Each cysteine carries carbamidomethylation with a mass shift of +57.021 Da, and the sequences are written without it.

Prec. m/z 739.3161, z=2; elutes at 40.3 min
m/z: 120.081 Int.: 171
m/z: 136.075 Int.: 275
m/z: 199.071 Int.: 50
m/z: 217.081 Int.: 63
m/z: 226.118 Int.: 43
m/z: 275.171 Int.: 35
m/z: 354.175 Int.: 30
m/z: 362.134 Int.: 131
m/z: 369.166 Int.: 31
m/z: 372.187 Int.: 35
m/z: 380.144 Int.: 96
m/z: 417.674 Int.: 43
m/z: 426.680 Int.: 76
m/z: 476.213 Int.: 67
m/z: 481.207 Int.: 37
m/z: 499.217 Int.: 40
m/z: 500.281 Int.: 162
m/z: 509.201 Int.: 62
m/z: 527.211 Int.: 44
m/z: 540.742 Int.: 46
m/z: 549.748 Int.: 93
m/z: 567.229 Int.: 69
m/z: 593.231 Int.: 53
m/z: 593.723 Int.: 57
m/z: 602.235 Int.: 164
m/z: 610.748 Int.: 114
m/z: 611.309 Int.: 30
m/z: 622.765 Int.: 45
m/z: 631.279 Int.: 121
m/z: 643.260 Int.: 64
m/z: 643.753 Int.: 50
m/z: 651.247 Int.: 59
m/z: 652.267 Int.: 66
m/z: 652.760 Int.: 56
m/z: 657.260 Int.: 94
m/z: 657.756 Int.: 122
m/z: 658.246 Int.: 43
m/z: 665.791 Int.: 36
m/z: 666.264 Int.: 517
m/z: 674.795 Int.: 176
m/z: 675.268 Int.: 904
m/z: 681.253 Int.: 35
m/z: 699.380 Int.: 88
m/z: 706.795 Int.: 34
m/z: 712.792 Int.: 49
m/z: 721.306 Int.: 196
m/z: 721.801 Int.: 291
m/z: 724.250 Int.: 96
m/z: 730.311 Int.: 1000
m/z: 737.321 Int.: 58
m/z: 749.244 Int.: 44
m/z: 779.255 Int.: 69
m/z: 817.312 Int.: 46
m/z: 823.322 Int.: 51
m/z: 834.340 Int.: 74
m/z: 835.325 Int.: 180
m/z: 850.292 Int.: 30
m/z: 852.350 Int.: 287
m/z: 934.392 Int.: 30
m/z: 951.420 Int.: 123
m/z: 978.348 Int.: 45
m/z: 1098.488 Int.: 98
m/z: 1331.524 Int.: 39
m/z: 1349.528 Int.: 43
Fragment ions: [(275.171, "y(2)"), (500.281, "y(4)"), (699.380, "y(6)"), (852.350, "y(7)"), (426.680, "y(7)^2+"), (951.420, "y(8)"), (476.213, "y(8)^2+"), (1098.488, "y(9)"), (549.748, "y(9)^2+"), (631.279, "y(10)^2+"), (674.795, "y(11)^2+"), (217.081, "b(2)"), (380.144, "b(3)"), (527.211, "b(4)"), (779.255, "b(6)"), (850.292, "b(7)"), (978.348, "b(8)"), (1331.524, "b(11)"), (611.309, "y(5)-NH3"), (834.340, "y(7)-H2O"), (835.325, "y(7)-NH3"), (417.674, "y(7)-H2O^2+"), (934.392, "y(8)-NH3"), (540.742, "y(9)-H2O^2+"), (622.765, "y(10)-NH3^2+"), (665.791, "y(11)-H2O^2+"), (199.071, "b(2)-H2O"), (362.134, "b(3)-H2O"), (509.201, "b(4)-H2O"), (499.217, "a(4)"), (730.311, "precursor-H2O^2+"), (226.118, "internal QP"), (354.175, "internal QPQ"), (120.081, "F immonium"), (136.075, "Y immonium")]
Leading candidate: ESYFVDAQPQQK + a calcium ion in place of two protons (+37.947 Da) (site open) [90%]

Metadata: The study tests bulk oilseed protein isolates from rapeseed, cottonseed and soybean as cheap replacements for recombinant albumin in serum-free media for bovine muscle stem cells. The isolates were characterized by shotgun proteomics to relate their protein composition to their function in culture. Conditions of this sample: organism: Glycine max; material: soybean protein isolate; extract: alkaline extraction, acid precipitation, soluble at pH 7.2, ultrafiltration 3 kDa. The peptides come from proteins digested with trypsin. MS2 spectra: HCD, acquired on Orbitrap Exploris 480.